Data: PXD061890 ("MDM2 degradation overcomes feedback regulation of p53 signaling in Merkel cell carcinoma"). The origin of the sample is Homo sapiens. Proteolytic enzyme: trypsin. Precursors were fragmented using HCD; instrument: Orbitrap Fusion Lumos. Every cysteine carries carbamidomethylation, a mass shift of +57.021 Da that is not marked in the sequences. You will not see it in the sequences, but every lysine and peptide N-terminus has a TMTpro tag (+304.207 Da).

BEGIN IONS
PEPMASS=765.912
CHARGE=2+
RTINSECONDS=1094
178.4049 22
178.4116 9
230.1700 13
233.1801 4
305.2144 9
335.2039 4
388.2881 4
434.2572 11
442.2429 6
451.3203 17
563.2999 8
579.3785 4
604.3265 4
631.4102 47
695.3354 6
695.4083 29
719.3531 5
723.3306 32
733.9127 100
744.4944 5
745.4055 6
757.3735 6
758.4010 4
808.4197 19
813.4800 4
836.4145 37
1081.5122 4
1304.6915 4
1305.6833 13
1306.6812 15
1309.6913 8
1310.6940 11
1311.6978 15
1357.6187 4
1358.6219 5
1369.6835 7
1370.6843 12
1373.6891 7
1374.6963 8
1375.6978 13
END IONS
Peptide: EECIPM[Oxidation]K
Conf.: very high, 99%
PTMs: oxidation on M6; Calculated mass: 1529.8079 Da; Explained intensity: 59%; Cleavages seen: 5 of 6; Protein's organism: Homo sapiens
Peak annotations:
- 305.2144: tag ion
- 434.2572: b1
- 451.3203: y1
- 563.2999: b2
- 631.4102: y3-64
- 695.3354: a3
- 695.4083: y3
- 723.3306: b3
- 733.9127: parent-64(2+)
- 744.4944: y4-64
- 808.4197: a4
- 836.4145: b4